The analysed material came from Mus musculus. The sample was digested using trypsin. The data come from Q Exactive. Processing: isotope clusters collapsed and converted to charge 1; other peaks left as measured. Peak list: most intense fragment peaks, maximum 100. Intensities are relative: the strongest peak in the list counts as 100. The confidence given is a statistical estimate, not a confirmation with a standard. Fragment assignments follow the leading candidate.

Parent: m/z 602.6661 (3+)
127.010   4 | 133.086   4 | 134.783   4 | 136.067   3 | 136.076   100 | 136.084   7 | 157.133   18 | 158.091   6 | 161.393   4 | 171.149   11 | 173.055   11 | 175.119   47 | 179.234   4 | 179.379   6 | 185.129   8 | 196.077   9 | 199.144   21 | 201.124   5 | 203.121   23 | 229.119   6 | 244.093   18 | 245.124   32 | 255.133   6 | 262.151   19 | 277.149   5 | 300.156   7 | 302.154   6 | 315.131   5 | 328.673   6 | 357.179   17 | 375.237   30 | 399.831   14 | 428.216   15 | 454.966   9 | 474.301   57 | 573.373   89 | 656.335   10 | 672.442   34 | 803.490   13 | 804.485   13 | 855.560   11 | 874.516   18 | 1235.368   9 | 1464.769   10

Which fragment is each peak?
immonium Y at 136.076, y5 at 573.373, y4 at 474.301, y1 at 175.119, y6 at 672.442, y2-NH3 at 245.124, y3 at 375.237, VV internal at 199.144, y2 at 262.151, ADG internal at 244.093, y8 at 874.516, a2 at 157.133, b4 at 357.179, b5 at 428.216, y7 at 803.490, DG internal at 173.055, VV-CO internal at 171.149, b7 at 656.335, b2 at 185.129, b3 at 300.156, AMV internal at 302.154, y1-NH3 at 158.091, ID internal at 229.119, ADGA internal at 315.131, LS internal at 201.124

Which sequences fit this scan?
LADGAIDLYAMVVVLSR
How sure: high, 99%

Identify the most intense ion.
The peak at m/z 136.076 is immonium Y: the immonium ion of tyrosine.

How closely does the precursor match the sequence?
Against the calculated m/z of 602.6658, the error is +0.4 ppm.

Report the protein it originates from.
Very long-chain specific acyl-CoA dehydrogenase, mitochondrial (Acadvl, P50544), residues 569 to 585.